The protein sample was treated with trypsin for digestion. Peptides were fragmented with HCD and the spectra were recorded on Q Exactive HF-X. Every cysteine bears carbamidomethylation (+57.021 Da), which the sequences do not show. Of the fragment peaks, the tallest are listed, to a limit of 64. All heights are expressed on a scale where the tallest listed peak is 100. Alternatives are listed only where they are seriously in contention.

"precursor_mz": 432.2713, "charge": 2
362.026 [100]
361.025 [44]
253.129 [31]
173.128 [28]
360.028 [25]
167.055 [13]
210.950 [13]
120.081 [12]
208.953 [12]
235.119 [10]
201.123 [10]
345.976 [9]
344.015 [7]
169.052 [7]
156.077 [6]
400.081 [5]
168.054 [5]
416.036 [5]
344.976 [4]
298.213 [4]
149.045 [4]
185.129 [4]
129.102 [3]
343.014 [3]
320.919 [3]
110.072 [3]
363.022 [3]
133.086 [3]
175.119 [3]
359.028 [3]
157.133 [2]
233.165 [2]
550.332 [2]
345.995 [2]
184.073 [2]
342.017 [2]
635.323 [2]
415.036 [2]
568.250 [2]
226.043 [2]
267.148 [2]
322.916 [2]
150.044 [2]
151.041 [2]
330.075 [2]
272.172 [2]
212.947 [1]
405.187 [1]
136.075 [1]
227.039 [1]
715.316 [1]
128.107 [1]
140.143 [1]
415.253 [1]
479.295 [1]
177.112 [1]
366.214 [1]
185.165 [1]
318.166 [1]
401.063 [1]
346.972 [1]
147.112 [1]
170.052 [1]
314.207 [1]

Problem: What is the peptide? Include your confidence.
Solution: TVIALIPH (confidence 99%)

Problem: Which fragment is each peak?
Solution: imm H = 110.072 | y1 = 156.077 | a2 = 173.128 | b2 = 201.123 | y2-18 = 235.119 | y2 = 253.129 | b3 = 314.207 | y3 = 366.214 | y4 = 479.295 | y5 = 550.332

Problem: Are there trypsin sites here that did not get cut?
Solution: Zero.

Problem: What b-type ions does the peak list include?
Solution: b2 and b3.